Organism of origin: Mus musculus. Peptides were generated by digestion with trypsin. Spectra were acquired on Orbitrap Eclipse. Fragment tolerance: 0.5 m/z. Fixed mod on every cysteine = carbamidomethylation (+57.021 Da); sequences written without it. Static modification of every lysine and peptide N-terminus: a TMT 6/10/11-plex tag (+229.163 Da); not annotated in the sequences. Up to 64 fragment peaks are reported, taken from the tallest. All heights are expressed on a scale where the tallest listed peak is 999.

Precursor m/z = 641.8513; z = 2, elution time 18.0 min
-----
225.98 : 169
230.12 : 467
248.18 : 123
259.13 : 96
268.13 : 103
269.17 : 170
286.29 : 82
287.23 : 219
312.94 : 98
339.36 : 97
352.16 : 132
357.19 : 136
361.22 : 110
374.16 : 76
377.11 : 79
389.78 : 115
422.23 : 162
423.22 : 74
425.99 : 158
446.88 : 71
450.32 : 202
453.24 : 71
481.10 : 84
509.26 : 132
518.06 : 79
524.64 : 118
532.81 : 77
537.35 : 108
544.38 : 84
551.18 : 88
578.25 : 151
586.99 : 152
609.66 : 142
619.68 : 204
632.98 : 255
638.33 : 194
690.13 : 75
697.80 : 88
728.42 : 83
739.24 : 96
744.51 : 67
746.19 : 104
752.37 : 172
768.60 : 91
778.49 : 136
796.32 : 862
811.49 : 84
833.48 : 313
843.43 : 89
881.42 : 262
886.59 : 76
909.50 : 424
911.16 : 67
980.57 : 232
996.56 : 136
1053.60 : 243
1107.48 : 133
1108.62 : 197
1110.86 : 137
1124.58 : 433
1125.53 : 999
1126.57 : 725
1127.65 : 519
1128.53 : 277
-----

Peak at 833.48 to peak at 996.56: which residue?
The gap equals 163.08 and corresponds to tyrosine (Y), which has a residue mass of 163.06.

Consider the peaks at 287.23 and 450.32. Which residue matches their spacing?
The spacing of 163.09 matches tyrosine (Y), whose residue mass is 163.06.

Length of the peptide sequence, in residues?
10 residues long.

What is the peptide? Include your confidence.
  GYSTTGLAQR | 0.99

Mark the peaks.
- 259.13: a(1)
- 287.23: b(1)
- 357.19: y(3)-NH3
- 374.16: y(3)
- 422.23: a(2)
- 450.32: b(2)
- 509.26: a(3)
- 537.35: b(3)
- 544.38: y(5)
- 632.98: parent-H2O²⁺
- 638.33: b(4)
- 728.42: y(7)-H2O
- 778.49: b(6)-H2O
- 796.32: b(6)
- 833.48: y(8)
- 909.50: b(7)
- 980.57: b(8)
- 996.56: y(9)
- 1108.62: b(9)

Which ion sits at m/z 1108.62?
m/z 1108.62 is b(9): the first 9 residues (GYSTTGLAQ), charge 1+.

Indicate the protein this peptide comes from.
Choline transporter-like protein 4 (Slc44a4, Q91VA1), residues 425 to 434.

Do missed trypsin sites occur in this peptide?
Missed sites: 0.

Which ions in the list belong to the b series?
b1, b2, b3, b4, b6, b7, b8 and b9.